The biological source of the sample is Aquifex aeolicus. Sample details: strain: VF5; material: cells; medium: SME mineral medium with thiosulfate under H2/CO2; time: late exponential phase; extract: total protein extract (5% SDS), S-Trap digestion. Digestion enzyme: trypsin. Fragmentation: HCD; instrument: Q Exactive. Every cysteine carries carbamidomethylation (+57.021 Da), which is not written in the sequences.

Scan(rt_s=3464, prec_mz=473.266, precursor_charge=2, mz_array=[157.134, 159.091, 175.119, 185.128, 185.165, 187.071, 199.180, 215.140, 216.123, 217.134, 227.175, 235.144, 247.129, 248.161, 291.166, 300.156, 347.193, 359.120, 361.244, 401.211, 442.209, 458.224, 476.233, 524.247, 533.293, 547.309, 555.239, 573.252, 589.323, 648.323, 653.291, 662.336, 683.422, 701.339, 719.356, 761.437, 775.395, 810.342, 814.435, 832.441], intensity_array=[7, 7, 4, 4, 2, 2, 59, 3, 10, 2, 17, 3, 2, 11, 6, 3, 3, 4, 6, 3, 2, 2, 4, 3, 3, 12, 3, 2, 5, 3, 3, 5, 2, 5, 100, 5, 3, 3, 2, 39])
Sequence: ILADLESGK
Estimated probability: 95%
Mods: none | Cleavages seen: 5 of 8 | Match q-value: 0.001 | Source protein: Uncharacterized protein aq_493 (aq_493, O66783) | Protein positions: 101-109 | Species: Aquifex aeolicus | Precursor neutral mass: 944.517 Da | Order not fixed by the main ion series: L5-E6, S7-K9
Peak annotations: 291.166 y3; 533.293 y5; 648.323 y6; 719.356 y7; 832.441 y8; 227.175 b2; 701.339 y7-H2O; 814.435 y8-H2O; 199.180 a2; 157.134 int. LA-CO; 185.128 int. LA; 187.071 int. AD; 300.156 int. LAD